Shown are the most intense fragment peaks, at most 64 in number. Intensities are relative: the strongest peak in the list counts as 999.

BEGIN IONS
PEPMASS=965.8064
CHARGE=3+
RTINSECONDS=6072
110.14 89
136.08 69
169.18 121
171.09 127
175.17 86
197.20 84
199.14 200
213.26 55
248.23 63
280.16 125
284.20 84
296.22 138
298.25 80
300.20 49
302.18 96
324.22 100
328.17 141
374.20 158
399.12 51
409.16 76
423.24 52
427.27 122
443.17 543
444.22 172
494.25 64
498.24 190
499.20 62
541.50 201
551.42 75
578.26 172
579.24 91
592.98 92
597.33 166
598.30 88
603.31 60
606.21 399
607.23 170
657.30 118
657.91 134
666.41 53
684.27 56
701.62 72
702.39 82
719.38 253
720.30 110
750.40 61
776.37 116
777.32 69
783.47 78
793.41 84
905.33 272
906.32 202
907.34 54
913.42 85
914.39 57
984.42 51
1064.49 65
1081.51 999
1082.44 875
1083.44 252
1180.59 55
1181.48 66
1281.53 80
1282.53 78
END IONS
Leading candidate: [+26.0157]-TAEDYLGEPVTEAVITVPAYFNDAQR
Confidence in the match: probable
PTMs: an acetaldehyde adduct on the N-terminus; Monoisotopic mass: 2894.3974 Da; Precursor mass error: -0.0 ppm; Intensity explained: 55%; Cleavages seen: 15 of 25; Order not shown by the fragments: T1-A2, P9-I15, P18-A19, N22-D23, A24-Q25
Peak labels:
136.08	immonium Y
171.09	a2
175.17	y1
199.14	b2
300.20	a3
302.18	y5(2+)
328.17	b3
374.20	y3
443.17	b4
444.22	b4 iso1
541.50	y9(2+)
578.26	a5
603.31	y5
606.21	b5
607.23	b5 iso1
719.38	b6
720.30	b6 iso1
750.40	y6
776.37	b7
777.32	b7 iso1
905.33	b8
906.32	b8 iso1
913.42	y7
914.39	y7 iso1
1081.51	y9
1180.59	y10
1281.53	y11
1282.53	y11 iso1

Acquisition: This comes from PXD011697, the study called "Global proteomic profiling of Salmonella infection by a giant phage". This one is from Salmonella phage SPN3US. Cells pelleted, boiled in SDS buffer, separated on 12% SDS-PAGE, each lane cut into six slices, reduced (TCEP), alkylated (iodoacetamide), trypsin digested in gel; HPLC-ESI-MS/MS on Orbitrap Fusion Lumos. Sample conditions: material: cells; medium: M9CA medium with glucose. Cleavage enzyme: trypsin. The instrument in this experiment was Orbitrap Fusion Lumos. Fragment tolerance: 0.5 m/z.